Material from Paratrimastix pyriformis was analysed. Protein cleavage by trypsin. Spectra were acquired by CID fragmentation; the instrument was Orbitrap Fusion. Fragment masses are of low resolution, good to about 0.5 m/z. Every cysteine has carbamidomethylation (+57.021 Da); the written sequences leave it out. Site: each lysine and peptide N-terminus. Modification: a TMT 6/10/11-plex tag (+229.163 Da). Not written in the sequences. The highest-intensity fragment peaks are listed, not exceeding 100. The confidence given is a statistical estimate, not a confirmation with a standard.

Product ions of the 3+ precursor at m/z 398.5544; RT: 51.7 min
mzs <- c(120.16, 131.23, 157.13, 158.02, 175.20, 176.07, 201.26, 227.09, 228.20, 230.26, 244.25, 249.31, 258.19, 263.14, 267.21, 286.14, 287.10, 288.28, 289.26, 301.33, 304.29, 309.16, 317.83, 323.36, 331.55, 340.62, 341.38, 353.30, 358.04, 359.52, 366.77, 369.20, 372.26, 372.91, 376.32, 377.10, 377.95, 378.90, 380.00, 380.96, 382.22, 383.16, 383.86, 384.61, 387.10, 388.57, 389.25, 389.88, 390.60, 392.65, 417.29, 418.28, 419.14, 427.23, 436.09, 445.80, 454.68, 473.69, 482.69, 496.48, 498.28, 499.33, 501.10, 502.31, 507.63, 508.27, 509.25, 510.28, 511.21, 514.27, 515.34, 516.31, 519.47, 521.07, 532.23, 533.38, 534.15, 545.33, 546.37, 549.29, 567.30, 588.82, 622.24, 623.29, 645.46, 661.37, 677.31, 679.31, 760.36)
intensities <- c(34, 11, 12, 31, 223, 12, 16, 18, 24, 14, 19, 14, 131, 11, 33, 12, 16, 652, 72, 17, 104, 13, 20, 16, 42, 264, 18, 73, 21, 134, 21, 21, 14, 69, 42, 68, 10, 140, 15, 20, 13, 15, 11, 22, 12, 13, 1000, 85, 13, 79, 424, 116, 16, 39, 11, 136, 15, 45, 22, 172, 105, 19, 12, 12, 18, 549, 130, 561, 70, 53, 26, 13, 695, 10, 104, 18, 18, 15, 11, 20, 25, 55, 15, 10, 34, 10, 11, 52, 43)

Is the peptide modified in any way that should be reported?
No, nothing to report.

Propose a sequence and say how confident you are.
ERFDIER
Match confidence: firm

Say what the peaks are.
120.16 -> imm. F, 175.20 -> y1, 304.29 -> y2, 340.62 -> y5 2+, 359.52 -> b1, 389.25 -> b4 2+, 417.29 -> y3, 445.80 -> b5 2+, 498.28 -> b2-NH3, 499.33 -> b2-NH3 M+1, 510.28 -> b6 2+, 532.23 -> y4, 533.38 -> y4 M+1, 645.46 -> b3-NH3, 679.31 -> y5

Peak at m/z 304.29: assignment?
m/z: 304.29 | Ion: y2 | Description: the last 2 residues (ER), charge 1+

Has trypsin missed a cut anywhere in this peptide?
1; cleavage was missed after R2.